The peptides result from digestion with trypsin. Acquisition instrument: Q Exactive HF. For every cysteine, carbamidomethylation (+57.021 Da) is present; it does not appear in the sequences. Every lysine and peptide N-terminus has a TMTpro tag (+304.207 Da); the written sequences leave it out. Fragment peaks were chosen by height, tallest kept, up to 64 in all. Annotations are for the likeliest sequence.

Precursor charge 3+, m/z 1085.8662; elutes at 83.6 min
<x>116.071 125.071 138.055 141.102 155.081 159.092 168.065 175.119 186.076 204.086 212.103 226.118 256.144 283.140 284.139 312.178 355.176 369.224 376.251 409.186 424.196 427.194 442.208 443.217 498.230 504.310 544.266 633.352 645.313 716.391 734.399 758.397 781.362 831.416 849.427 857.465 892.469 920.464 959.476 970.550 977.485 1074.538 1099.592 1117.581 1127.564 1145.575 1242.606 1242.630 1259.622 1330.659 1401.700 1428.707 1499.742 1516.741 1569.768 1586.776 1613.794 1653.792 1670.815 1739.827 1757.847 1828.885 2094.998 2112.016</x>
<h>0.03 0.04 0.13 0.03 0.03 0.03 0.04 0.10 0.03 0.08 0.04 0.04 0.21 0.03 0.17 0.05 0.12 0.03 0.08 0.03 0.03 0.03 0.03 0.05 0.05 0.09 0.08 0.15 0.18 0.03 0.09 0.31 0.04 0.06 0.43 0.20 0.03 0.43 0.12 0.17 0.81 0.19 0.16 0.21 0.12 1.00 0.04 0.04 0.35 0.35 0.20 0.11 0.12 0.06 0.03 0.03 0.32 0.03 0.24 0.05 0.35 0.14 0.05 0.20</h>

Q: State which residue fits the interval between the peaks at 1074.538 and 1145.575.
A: That is a gap of 71.037, so it matches alanine (A) (residue mass 71.037).

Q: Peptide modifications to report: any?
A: No, none to report.

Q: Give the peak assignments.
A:
* 155.081 = int. GP
* 159.092 = immonium W
* 175.119 = y1
* 212.103 = int. PN
* 226.118 = int. AGP
* 256.144 = int. PW-CO
* 283.140 = int. PNA
* 284.139 = int. PW
* 312.178 = y2
* 355.176 = int. APW
* 376.251 = b1
* 442.208 = int. PWAS
* 443.217 = y3
* 504.310 = b2
* 544.266 = y4
* 633.352 = b3
* 645.313 = y5
* 716.391 = b4-H2O
* 734.399 = b4
* 758.397 = y6
* 831.416 = b5-H2O
* 849.427 = b5
* 857.465 = y7
* 892.469 = a6
* 920.464 = b6
* 959.476 = b7-H2O
* 970.550 = y8
* 977.485 = b7
* 1074.538 = b8
* 1099.592 = y9
* 1117.581 = a9
* 1127.564 = b9-H2O
* 1145.575 = b9
* 1242.606 = y10-NH3
* 1242.630 = b10
* 1259.622 = y10
* 1330.659 = y11
* 1401.700 = y12
* 1428.707 = b11
* 1499.742 = b12
* 1586.776 = b13
* 1739.827 = y16-NH3

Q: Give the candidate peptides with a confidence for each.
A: AQETDAGPAPWASGPNAACELVLTTMHR, very high

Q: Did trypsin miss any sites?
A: There are none.

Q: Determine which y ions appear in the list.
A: y1, y2, y3, y4, y5, y6, y7, y8, y9, y10, y11 and y12.